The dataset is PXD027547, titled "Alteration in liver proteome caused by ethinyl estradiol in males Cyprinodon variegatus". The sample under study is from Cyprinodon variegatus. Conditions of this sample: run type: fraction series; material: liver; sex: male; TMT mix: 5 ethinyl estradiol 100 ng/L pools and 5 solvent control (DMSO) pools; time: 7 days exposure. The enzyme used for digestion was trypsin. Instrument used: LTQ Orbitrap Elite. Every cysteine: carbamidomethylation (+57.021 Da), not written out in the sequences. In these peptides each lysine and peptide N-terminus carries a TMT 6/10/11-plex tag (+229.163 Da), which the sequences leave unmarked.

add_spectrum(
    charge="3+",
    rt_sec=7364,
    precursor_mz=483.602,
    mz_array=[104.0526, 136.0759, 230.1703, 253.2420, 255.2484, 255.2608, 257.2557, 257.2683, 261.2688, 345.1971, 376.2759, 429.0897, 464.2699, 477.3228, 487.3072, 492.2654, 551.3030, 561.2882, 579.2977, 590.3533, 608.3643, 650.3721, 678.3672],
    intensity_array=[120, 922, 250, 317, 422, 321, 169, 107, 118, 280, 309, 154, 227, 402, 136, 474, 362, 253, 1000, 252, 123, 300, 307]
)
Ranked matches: {"DFSVYMTK": "99%"}
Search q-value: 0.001
Protein match: Aspartate aminotransferase (A0A3Q2FD41)
Observed mass: 1447.784 Da
Peak identities: 579.2977 is b3, 136.0759 is Y immonium, 492.2654 is b2, 477.3228 is y2, 551.3030 is a3, 376.2759 is y1, 678.3672 is b4, 650.3721 is a4, 345.1971 is b1, 561.2882 is b3-H2O, 590.3533 is y3-H2O, 230.1703 is tag ion, 464.2699 is a2, 608.3643 is y3, 104.0526 is M immonium